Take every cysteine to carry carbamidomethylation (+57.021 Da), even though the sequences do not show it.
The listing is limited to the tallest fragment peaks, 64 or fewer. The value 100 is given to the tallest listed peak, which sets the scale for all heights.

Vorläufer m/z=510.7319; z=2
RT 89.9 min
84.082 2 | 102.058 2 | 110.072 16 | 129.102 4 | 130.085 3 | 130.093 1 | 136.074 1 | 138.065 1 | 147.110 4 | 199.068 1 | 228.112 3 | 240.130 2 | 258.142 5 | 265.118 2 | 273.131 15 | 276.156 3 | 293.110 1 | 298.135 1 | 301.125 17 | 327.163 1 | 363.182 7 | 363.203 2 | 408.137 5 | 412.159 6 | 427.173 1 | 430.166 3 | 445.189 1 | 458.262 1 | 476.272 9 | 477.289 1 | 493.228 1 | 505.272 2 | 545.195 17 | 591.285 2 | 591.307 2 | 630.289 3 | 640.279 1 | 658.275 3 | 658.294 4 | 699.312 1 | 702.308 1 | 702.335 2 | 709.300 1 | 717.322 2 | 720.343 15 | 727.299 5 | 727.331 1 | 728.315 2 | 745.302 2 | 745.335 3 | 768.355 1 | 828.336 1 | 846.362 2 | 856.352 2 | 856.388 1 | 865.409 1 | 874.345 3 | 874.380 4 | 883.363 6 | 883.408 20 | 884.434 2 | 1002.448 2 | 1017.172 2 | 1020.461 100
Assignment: HYEDLSEK 99%
Molecular formula: C44H65N11O17
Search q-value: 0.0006
Observed mass: 1019.449 Da
Stretches of unproven order: none
Peak labels:
* 110.072 = imm(H)
* 130.085 = y1-NH3
* 136.074 = imm(Y)
* 147.110 = y1
* 258.142 = y2-H2O
* 273.131 = a2
* 276.156 = y2
* 293.110 = YE internal
* 301.125 = b2
* 363.182 = y3
* 408.137 = YED internal
* 412.159 = b3-H2O
* 430.166 = b3
* 445.189 = EDLS internal
* 458.262 = y4-H2O
* 476.272 = y4
* 545.195 = b4
* 591.307 = y5
* 640.279 = b5-H2O
* 658.275 = b5
* 702.335 = y6-H2O
* 720.343 = y6
* 727.299 = b6-H2O
* 745.302 = b6
* 856.352 = b7-H2O
* 865.409 = y7-H2O
* 874.345 = b7
* 883.408 = y7

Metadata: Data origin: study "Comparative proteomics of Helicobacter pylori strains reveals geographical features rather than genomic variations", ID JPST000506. Digestion protease: trypsin.